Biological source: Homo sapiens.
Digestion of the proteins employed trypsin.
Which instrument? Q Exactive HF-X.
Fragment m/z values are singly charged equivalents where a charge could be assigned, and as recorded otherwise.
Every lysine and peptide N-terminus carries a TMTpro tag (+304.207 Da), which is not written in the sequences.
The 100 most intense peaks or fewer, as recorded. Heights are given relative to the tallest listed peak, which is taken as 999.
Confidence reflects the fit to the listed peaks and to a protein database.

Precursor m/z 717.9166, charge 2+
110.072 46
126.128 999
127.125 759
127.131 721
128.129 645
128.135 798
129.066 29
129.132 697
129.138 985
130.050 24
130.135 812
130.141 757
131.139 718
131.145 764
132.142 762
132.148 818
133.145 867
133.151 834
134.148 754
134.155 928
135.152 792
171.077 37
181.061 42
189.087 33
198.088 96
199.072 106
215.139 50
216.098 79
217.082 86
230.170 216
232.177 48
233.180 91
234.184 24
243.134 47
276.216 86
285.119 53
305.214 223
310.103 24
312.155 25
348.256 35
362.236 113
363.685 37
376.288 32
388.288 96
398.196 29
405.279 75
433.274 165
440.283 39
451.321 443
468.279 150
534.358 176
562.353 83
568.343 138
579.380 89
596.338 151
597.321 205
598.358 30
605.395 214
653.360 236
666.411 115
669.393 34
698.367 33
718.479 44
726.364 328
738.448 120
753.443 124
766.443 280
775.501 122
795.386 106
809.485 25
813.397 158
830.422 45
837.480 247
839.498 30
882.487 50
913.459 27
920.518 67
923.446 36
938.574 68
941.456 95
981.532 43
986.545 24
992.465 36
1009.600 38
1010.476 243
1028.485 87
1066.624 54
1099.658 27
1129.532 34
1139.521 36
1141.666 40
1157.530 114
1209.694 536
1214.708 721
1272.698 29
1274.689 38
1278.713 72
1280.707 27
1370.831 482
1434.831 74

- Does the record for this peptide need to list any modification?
  Yes, this peptide has oxidation on M7.

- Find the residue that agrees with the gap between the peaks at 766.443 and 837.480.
  For a gap of 71.037, the match is alanine (A), with residue mass 71.037.

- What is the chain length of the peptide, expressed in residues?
  A total of 8 residues.

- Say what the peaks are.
  451.321: y_1, 598.358: y_2, 669.393: y_3, 839.498: y_5, 362.236: b_1, 433.274: b_2, 596.338: b_3, 653.360: b_4, 766.443: b_5, 837.480: b_6, 534.358: y_2-CH4SO, 605.395: y_3-CH4SO, 718.479: y_4-CH4SO, 775.501: y_5-CH4SO, 1009.600: y_7-CH4SO, 920.518: b_7-CH4SO, 405.279: a_2, 568.343: a_3, 738.448: a_5, 809.485: a_6, 1434.831: prec, 305.214: cleaved tag, 126.128: reporter ion, 127.125: reporter ion, 127.131: reporter ion, 128.129: reporter ion, 128.135: reporter ion, 129.132: reporter ion, 129.138: reporter ion, 130.135: reporter ion, 130.141: reporter ion, 131.139: reporter ion, 131.145: reporter ion, 132.142: reporter ion, 132.148: reporter ion, 133.145: reporter ion, 133.151: reporter ion, 134.148: reporter ion, 134.155: reporter ion, 135.152: reporter ion

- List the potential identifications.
  GAYGLAM[Oxidation]K
How sure: 99%